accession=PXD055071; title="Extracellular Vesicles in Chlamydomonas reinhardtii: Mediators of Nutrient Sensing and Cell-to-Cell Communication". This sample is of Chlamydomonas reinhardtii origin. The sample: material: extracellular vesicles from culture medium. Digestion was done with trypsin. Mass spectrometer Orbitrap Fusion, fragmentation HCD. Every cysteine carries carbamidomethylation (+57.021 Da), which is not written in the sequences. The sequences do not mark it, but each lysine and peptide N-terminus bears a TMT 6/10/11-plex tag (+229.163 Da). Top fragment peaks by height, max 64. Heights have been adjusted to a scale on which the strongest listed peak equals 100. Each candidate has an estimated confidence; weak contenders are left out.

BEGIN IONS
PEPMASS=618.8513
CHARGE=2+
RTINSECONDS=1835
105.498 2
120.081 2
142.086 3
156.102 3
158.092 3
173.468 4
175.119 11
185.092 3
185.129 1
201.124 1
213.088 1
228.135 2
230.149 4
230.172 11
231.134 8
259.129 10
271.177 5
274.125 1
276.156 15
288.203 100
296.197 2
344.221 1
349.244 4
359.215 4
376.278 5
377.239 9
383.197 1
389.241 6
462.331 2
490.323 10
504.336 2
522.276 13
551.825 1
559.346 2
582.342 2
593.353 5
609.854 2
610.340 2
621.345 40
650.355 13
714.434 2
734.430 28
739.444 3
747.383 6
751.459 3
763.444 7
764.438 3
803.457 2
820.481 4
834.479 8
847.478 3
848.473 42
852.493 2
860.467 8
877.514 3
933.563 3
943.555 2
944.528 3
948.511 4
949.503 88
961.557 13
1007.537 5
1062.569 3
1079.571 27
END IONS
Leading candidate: FICIADLR
Confidence: near certain, 99%
Monoisotopic mass: 1235.6899 Da | Precursor error: -1.5 ppm | Bonds covered: 7 of 7 | Species: Chlamydomonas reinhardtii | Stretches of unproven order: none
Labelled peaks: 120.08 Imm-F, 158.09 y1-NH3, 175.12 y1, 185.13 internal-IA, 230.17 tag ion, 271.18 y2-NH3, 288.20 y2, 349.24 a1, 377.24 b1, 462.33 a2, 490.32 b2, 609.85 parent-H2O 2+, 610.34 parent-NH3 2+, 650.36 b3, 747.38 y6, 763.44 b4, 834.48 b5, 860.47 y7, 949.50 b6